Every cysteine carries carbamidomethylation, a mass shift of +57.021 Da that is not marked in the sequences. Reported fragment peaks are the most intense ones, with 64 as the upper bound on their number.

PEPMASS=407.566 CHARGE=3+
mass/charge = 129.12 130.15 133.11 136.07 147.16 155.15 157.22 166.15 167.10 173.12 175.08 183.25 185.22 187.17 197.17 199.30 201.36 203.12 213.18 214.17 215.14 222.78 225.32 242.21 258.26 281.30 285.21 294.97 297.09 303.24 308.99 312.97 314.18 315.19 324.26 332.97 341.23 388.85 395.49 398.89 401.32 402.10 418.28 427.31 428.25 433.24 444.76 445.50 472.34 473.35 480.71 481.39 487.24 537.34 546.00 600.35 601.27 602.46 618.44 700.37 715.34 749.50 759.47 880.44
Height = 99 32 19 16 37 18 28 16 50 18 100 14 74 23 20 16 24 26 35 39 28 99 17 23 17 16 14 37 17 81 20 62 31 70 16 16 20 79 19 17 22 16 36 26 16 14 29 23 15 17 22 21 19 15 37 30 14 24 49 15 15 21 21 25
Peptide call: KLVMMSIDKR
ID confidence: near certain, 99%
Could also be: nothing close
Modifications: none
Matched intensity: 23%
Cleavages seen: 7 of 9
Neutral mass: 1219.676 Da
Stretches of unproven order: K1-L2, S6-I7
Ions assigned: [(175.08, "y1"), (303.24, "y2"), (618.44, "y5"), (214.17, "a2"), (418.28, "y3"), (880.44, "y7"), (242.21, "b2"), (749.50, "y6"), (341.23, "b3"), (324.26, "b3-NH3"), (472.34, "b4"), (285.21, "y2-H2O")]

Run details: Material from Arabidopsis thaliana was analysed. The study asks how CLE45 peptide signalling through the receptor kinase BAM3 regulates its downstream effector MAKR5 in Arabidopsis vascular development. MAKR5-GFP was immunoprecipitated from wild-type or bam3-2 backgrounds after mock or CLE45 treatment in three experiments (roots, seedlings, VISUAL-assay cotyledons). Interactors and MAKR5 phosphorylation were analysed by LC-MS/MS. Sample conditions: treatment: CLE45 peptide; material: seedlings; dose: 20 nM; time: 2 h treatment; extract: anti-GFP immunoprecipitate, MAKR5 gel band 60-100 kDa. Protease used: trypsin. MS used: Orbitrap Fusion. Expect fragment mass errors of up to 0.5 m/z.